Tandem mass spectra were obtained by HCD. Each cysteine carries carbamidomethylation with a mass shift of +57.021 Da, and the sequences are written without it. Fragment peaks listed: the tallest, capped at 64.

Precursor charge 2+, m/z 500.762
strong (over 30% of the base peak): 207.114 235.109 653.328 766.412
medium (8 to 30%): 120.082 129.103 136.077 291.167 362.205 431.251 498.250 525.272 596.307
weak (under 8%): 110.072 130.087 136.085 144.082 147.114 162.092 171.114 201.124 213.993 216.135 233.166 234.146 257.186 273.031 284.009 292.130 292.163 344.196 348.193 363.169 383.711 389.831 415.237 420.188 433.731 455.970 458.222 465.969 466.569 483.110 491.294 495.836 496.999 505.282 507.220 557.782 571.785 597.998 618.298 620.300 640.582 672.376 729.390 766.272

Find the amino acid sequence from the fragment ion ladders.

The precursor at m/z 500.762, charge 2+, has a neutral mass of 999.509 Da.

For the y series, read from the C-terminus and start from water plus a proton (19.018):
y1 147.114: +128.096 = K
y2 234.146: +87.032 = S
y3 291.167: +57.021 = G
y4 362.205: +71.038 = A
y5 525.272: +163.067 = Y
y6 596.307: +71.035 = A
y7 653.328: +57.021 = G
y8 766.412: +113.084 = L/I
From the last y ion to the whole peptide (MH+): 234.10 = perhaps A + Y, or F + S, or H + P (order unknown)

b series read N-terminus first; origin at a proton (1.007):
b2 235.109: +234.102 = perhaps A + Y, or F + S, or H + P (order unknown)
b3 348.193: +113.084 = L/I

These steps get as far as (234.102 Da)LGAYAGSK, leaving the gaps open. I and L are not distinguished.

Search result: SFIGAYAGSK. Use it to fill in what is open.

234.102: SF, 234.100 by calculation
Calculated mass 999.503 Da; observed 999.509 Da.

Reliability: 99%
Peaks accounted for:
immonium F	120.082
y1-H2O	129.103
y1-NH3	130.087
immonium Y	136.077
y1	147.114
int(IG)	171.114
a2	207.114
y2-H2O	216.135
y2	234.146
b2	235.109
y3	291.167
int(GAY)	292.130
y4-H2O	344.196
b3	348.193
y4	362.205
int(GAYA)	363.169
y8²⁺	383.711
y5	525.272
y6	596.307
y7	653.328
y8	766.412